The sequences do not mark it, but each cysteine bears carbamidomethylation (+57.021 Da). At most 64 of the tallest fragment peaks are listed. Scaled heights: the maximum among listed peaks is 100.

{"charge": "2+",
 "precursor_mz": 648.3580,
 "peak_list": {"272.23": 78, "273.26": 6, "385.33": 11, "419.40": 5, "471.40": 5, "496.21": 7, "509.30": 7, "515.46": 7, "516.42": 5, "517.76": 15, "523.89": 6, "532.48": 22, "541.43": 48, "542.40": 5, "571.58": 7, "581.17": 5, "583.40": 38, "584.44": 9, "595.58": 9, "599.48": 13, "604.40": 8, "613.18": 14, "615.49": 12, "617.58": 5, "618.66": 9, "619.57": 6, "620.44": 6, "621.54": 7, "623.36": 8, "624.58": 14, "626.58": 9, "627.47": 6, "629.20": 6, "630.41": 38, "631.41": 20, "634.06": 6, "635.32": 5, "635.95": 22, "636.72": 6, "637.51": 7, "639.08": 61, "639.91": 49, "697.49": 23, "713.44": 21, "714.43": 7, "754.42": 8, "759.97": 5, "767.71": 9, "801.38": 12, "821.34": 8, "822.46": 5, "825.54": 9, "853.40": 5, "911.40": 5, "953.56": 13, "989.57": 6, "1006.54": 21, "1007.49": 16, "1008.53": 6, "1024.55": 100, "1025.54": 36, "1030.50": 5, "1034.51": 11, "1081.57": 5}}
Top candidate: TIQQQNPTIPR
Probability: 99%
Monoisotopic mass: 1294.6993 Da | Precursor error: +1.6 ppm | Bonds covered: 7 of 10 | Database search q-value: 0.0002 | Neutral mass: 1294.701 Da
Matched peaks: 272.23 is y2, 385.33 is y3, 583.40 is y5, 697.49 is y6, 825.54 is y7, 953.56 is y8, 1081.57 is y9, 541.43 is y9++, 471.40 is b4, 599.48 is b5, 713.44 is b6, 911.40 is b8, 1024.55 is b9, 532.48 is y9-H2O++, 1006.54 is b9-H2O, 639.08 is prec-H2O++, 584.44 is y5 isotope, 714.43 is b6 isotope, 1007.49 is b9-H2O isotope, 1025.54 is b9 isotope

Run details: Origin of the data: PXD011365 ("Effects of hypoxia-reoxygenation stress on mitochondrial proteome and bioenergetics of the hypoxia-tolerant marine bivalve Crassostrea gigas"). The biological material was derived from Magallana gigas. The sample: material: gill mitochondria; extract: phosphoprotein-enriched mitochondrial proteins. Proteins were cut into peptides with trypsin. Fragment masses are of low resolution, good to about 0.5 m/z.